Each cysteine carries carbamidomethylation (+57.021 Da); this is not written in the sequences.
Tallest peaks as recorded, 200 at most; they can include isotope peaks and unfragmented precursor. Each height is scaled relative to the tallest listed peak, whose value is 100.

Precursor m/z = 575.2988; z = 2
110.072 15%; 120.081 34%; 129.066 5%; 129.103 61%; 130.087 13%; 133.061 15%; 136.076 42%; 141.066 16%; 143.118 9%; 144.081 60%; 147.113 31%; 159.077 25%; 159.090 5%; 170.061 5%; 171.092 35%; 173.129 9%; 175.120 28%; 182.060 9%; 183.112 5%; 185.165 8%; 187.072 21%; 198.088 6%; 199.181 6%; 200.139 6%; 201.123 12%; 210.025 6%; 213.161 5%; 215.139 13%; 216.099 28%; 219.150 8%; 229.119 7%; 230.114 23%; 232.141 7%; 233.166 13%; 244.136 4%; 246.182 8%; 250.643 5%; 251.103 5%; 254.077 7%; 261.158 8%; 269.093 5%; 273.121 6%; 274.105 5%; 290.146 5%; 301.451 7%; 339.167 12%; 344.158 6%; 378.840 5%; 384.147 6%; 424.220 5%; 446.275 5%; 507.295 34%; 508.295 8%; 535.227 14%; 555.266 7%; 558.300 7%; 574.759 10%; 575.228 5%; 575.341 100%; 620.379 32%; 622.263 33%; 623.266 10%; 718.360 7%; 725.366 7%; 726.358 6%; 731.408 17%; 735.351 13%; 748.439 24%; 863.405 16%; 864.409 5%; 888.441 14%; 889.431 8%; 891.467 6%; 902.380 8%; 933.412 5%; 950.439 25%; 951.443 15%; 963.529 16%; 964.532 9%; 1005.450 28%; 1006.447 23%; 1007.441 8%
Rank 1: GESQQIGGFVK
Match confidence: confident
Molecular formula: C50H80N14O17
Theoretical neutral mass: 1148.5826 Da
Precursor mass error: +0.4 ppm
Explained intensity: 28%
Protein's organism: Danio rerio
Measured neutral mass: 1148.583 Da
What each peak is: y1 +K (147.113); y2 +V (246.182); y5 +GGF (507.295); y6 +I (620.379); y7 +Q (748.439); y9 +SQ (963.529); b2 +GE (187.072); b3 +S (274.105); y1-H2O (129.103); y1-NH3 (130.087); y7-NH3 (731.408); a2 (159.077); int. SQQ (344.158); immonium F (120.081); y5 iso1 (508.295); y9 iso1 (964.532)

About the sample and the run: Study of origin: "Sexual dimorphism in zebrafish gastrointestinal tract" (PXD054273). In terms of species, the sample is from Danio rerio. Conditions of this sample: material: gastrointestinal tract. Proteins were cut into peptides with trypsin. Fragment spectra were generated by HCD and measured on Q Exactive HF.